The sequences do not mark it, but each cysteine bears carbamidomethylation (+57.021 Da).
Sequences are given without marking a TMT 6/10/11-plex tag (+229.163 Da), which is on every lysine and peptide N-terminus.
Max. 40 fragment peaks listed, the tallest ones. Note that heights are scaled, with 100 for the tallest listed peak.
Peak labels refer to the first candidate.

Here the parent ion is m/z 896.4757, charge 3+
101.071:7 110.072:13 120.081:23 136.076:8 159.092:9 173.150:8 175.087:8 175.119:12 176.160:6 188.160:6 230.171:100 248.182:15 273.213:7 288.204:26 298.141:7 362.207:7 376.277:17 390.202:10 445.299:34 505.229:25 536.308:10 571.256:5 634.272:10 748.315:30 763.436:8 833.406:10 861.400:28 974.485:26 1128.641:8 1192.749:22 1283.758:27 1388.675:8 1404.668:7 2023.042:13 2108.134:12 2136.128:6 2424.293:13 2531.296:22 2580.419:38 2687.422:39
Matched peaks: imm. Y at 136.08, imm. W at 159.09, cleaved tag at 230.17, a1 at 362.21, y1 at 376.28, b1 at 390.20, b2 at 505.23, y2 at 536.31, b3 at 634.27, b4 at 748.32, y4 at 763.44, a5 at 833.41, b5 at 861.40, b6 at 974.49, y6 at 1283.76, b9 at 1404.67, prec at 2687.42
Peptide call: CDENILW[Oxidation]LDYKNICK - likely
Measured neutral mass: 2686.405 Da

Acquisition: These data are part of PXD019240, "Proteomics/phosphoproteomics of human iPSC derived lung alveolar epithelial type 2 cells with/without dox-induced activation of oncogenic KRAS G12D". The sample originates from Homo sapiens. The sample: strain: iPSC line with NKX2-1 GFP and SFTPC tdTomato reporters; material: iPSC-derived alveolar epithelial type 2 cells; genotype: doxycycline-inducible KRAS G12D in AAVS1; extract: whole proteome; tmt mix: doxycycline vs vehicle. The digesting enzyme was trypsin. These spectra were measured on Q Exactive HF-X. Charge deconvolution was applied to those fragments whose charge was readable.